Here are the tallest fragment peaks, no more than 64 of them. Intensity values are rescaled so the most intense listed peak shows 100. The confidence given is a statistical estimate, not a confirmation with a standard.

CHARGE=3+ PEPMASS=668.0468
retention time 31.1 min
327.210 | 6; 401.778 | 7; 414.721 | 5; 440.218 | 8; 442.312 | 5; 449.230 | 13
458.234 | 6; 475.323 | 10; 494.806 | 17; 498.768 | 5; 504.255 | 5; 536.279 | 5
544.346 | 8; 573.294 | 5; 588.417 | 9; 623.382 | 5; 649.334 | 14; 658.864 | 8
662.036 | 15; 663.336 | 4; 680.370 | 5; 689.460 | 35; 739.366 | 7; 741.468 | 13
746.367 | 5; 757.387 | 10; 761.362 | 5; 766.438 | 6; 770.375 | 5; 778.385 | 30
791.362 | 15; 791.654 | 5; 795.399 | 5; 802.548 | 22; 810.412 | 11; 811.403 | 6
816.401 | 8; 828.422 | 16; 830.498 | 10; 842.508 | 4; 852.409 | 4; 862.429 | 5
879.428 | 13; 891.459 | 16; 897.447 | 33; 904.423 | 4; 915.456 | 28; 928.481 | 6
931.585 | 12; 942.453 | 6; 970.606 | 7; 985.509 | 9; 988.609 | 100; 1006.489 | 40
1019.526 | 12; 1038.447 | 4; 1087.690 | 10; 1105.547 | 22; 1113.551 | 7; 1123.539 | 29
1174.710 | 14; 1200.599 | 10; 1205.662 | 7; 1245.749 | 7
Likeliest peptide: ENVKNTAASVGEITLKVTK
Match confidence: high
Alternative assignments: n/a
PTMs: none; Molecular formula: C86H152N24O30; Precursor error: +4.0 ppm; Matched intensity: 57%; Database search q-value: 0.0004; Source protein: Oxygen-evolving enhancer protein 1-1, chloroplastic (PSBO1, P23321); Residues: 273-291; Species: Arabidopsis thaliana
Peak assignments:
y7^2	401.778
b8^2	414.721
b9-18^2	449.230
b9^2	458.234
y4	475.323
y9^2	494.806
b10-18^2	498.768
b11^2	536.279
y10^2	544.346
y5	588.417
y12^2	623.382
p-18^3	662.036
y6	689.460
b7-18	739.366
b7	757.387
y15^2	766.438
y7	802.548
b8-18	810.412
b8-17	811.403
b8	828.422
y16^2	830.498
b9-18	897.447
b9	915.456
y8	931.585
y9-18	970.606
y9	988.609
y10	1087.690
y11	1174.710
b12	1200.599
y12	1245.749

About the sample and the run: Sample origin: Arabidopsis thaliana. Sample conditions: strain: Col-0; time: 2.5 weeks growth; medium: soil, 16 hour photoperiod. Proteolysis was carried out with trypsin. Instrument: Q Exactive.